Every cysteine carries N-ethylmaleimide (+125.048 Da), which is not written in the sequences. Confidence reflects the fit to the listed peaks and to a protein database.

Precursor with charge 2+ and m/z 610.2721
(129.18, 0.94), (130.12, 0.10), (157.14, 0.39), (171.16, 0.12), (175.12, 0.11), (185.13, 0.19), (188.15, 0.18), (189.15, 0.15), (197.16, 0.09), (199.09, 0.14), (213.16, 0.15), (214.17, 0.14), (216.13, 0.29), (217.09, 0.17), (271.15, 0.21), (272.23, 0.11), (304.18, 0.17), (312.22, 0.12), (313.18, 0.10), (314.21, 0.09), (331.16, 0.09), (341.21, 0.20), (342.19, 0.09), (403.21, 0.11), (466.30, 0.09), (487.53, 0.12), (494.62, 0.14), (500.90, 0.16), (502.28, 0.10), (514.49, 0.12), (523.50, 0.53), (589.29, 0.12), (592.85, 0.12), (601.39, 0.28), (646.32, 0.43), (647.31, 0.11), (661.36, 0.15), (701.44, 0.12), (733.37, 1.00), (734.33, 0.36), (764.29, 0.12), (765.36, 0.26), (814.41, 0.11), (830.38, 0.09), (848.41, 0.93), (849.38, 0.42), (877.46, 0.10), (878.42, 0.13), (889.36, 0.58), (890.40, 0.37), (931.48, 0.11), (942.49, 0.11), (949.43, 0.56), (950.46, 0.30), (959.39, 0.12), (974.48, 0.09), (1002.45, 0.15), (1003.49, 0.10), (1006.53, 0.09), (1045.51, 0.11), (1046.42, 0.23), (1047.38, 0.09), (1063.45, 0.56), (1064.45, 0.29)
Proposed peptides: {"GVNTDSGSVCR": "high"}
Modified residues: only the fixed ones
Monoisotopic mass: 1218.5299 Da
Precursor error: -0.2 ppm
Intensity explained: 54%
Neutral mass: 1218.530 Da
Stretches of unproven order: G1-V2
Explained peaks: 733.37 (y6), 129.18 (a2), 848.41 (y7), 949.43 (y8), 1063.45 (y9), 646.32 (y5), 849.38 (y7 13C), 157.14 (b2), 734.33 (y6 13C), 950.46 (y8 13C), 1064.45 (y9 13C), 601.39 (prec-H2O^2+), 1046.42 (y9-NH3), 271.15 (b3), 589.29 (y4), 1045.51 (b10 or y9-H2O), 175.12 (y1), 647.31 (y5 13C), 403.21 (y2), 502.28 (y3), 1047.38 (y9-NH3 13C), 830.38 (y7-H2O)

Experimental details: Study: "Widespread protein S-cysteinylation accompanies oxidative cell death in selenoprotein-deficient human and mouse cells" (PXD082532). Organisms in this study: Homo sapiens and Mus musculus. Recorded for this sample: extract: in-gel tryptic digest. Protein cleavage by trypsin. MS2 spectra: HCD, acquired on Orbitrap Fusion Lumos. Fragment masses are of low resolution, good to about 0.5 m/z.